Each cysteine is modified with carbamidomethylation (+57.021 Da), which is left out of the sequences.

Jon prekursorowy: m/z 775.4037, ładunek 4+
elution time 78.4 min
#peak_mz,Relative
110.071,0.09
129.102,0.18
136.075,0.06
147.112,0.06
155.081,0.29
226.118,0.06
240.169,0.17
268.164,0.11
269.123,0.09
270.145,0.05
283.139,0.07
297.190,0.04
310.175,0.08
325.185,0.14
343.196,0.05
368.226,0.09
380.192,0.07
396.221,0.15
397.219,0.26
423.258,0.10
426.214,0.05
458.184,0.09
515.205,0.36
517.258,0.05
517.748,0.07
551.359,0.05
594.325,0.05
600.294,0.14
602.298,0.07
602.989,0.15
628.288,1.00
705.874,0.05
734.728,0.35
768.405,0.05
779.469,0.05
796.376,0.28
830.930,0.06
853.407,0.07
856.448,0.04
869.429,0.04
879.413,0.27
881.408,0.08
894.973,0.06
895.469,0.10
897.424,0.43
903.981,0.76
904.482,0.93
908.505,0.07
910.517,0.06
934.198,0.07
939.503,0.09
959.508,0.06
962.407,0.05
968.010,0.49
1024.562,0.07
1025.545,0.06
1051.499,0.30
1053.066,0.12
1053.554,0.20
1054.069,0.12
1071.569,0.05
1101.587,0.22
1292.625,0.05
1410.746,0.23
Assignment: [Acetyl]-MFHGIPATPGIGAPGNKPELYEEVKLYK (prob. 99%)
PTMs: acetylation on the N-terminus
Elemental formula: C144H220N34O40S
Precursor mass error: -2.9 ppm
Matched intensity: 86%
Bonds covered: 17 of 27
Species: Homo sapiens
Observed mass: 3097.586 Da
Ion assignments: 147.112 = y1; 310.175 = y2; 423.258 = y3; 779.469 = y6; 908.505 = y7; 1071.569 = y8; 1410.746 = y11; 705.874 = y11(2+); 903.981 = y15(2+); 602.989 = y15(3+); 939.503 = y16(2+); 968.010 = y17(2+); 1053.066 = y19(2+); 1101.587 = y20(2+); 734.728 = y20(3+); 768.405 = y21(3+); 458.184 = b3; 515.205 = b4; 628.288 = b5; 796.376 = b7; 897.424 = b8; 1051.499 = b10; 129.102 = y1-H2O; 1053.554 = y8-H2O; 894.973 = y15-H2O(2+); 895.469 = y15-NH3(2+); 879.413 = b8-H2O; 602.298 = b12-H2O(2+); 600.294 = a5; 869.429 = a8; 155.081 = int PG; 226.118 = int GAP; 268.164 = int GIP; 269.123 = int PGN; 270.145 = int PAT; 283.139 = int GAPG; 325.185 = int PGIG; 396.221 = int PGIGA; 397.219 = int PGNK; 110.071 = immonium H; 136.075 = immonium Y; 904.482 = y15(2+)+i

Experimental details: The sample originates from Homo sapiens. Sample details: extract: whole proteome; method: triplex SILAC (light/medium/heavy), basic reversed-phase fractionation, Q Exactive; silac mix: light lenalidomide 1 uM, medium lenalidomide 10 uM, heavy DMSO; fraction: 20. Digestion was done with trypsin. The fragmentation method was HCD.